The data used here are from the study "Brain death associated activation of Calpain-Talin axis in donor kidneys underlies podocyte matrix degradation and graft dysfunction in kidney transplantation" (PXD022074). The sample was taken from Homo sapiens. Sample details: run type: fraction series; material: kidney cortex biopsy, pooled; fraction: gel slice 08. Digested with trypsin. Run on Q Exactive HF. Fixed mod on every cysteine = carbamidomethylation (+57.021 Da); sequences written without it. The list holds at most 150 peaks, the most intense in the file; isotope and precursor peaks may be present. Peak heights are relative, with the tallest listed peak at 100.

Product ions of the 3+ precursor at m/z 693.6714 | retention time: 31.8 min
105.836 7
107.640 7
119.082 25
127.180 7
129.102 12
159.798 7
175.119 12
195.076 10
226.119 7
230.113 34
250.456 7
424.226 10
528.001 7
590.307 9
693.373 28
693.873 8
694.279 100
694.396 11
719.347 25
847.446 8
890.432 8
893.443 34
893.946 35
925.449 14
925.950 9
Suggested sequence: TQAEEREM[Oxidation]IQKECAAIR - 90%
Monoisotopic mass: 2077.9885 Da | Precursor error: +1.9 ppm | Explained intensity: 43% | Bond coverage: 5 of 16 | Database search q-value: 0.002 | From protein: AP-1 complex subunit gamma-1 (AP1G1, O43747) | Protein's organism: Homo sapiens | Order not shown by the fragments: T1-Q2, A3-Q10, C13-I16
Annotation:
y15-CH4SO²⁺ isotope	893.946
b2	230.113
y15-CH4SO²⁺	893.443
y6	719.347
y15²⁺	925.449
y1	175.119
y7²⁺	424.226
y5	590.307
y15²⁺ isotope	925.950
y7	847.446